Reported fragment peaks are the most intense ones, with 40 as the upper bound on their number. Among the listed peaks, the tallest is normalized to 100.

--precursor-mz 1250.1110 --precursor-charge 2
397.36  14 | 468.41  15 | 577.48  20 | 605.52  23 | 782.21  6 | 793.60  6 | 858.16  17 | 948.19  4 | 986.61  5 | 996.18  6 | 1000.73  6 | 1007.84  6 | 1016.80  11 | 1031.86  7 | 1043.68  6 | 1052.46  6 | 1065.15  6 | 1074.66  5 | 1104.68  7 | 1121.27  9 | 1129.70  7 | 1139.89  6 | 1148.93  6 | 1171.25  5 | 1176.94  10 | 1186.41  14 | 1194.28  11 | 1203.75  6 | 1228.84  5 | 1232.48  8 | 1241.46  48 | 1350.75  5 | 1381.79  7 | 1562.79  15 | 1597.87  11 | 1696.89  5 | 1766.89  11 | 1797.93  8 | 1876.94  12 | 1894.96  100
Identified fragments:
* 1381.79 = y13
* 1597.87 = y15 +SE
* 1696.89 = y16 +V
* 1797.93 = y17 +T
* 1894.96 = y18 +P
* 948.19 = y18 2+
* 1016.80 = y19 2+ +H
* 1052.46 = y20 2+ +A
* 397.36 = b3 +VC(+57.02)H
* 468.41 = b4 +A
* 605.52 = b5 +H
* 996.18 = b18 2+
* 1031.86 = b19 2+ +A
* 1876.94 = y18-H2O
* 577.48 = a5
* 1241.46 = parent-H2O 2+
Interpretation: VC(+57.02)HAHPTVSEAFREANLAASFGK
Chance of being right: 0.99
Molecular formula: C109H167N33O33S; Mass error: -2.0 ppm; Explained intensity: 61%; Protein match: Dihydrolipoyl dehydrogenase (DLD, A0A6J0SFW3); Position in protein: 482-504; Protein's organism: Pogona vitticeps

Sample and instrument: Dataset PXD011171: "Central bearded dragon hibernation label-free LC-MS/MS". The sample material stems from Pogona vitticeps. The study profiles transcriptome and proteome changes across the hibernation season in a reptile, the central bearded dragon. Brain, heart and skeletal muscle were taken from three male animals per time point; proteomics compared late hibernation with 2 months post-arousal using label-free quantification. Protease used: trypsin. The peptides were measured on Orbitrap Fusion Lumos. Fragment masses are of low resolution, good to about 0.5 m/z.